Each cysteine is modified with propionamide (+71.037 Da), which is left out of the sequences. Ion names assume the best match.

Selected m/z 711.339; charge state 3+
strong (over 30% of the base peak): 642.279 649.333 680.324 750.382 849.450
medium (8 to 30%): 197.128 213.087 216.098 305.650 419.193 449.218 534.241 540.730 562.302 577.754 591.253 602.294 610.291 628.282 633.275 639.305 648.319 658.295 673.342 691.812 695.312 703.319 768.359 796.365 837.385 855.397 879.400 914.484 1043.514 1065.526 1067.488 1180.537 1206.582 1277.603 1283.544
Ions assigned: 449.218 is y3, 562.302 is y4, 649.333 is y5, 750.382 is y6, 849.450 is y7, 1065.526 is y9, 1180.537 is y10, 1277.603 is y11, 639.305 is y11²⁺, 610.291 is b6, 305.650 is b6²⁺, 768.359 is b8, 855.397 is b9, 1067.488 is b11, 534.241 is b11²⁺, 577.754 is b12²⁺, 1283.544 is b13, 642.279 is b13²⁺, 691.812 is b14²⁺, 837.385 is b9-H2O, 419.193 is b9-H2O²⁺, 633.275 is b13-H2O²⁺, 213.087 is PD internal
Ranked matches:
* KSEAGHASSPDSEVTSLCQK	99%
Modified residues: only the fixed ones
Theoretical neutral mass: 2130.9852 Da
Bond coverage: 11 of 19
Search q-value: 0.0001
Organism: Homo sapiens
Observed mass: 2130.995 Da
Residues the ladder does not order: K1-H6, A7-S8, C18-K20

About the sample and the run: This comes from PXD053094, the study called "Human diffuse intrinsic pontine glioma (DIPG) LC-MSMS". The sample material stems from Homo sapiens. Recorded for this sample: material: anti-Flag immunoprecipitate from whole-cell lysate; extract: Flag affinity pull-down, SDS-PAGE gel bands. Proteolysis was carried out with trypsin. Instrument used: Q Exactive HF. Fragmentation used: HCD.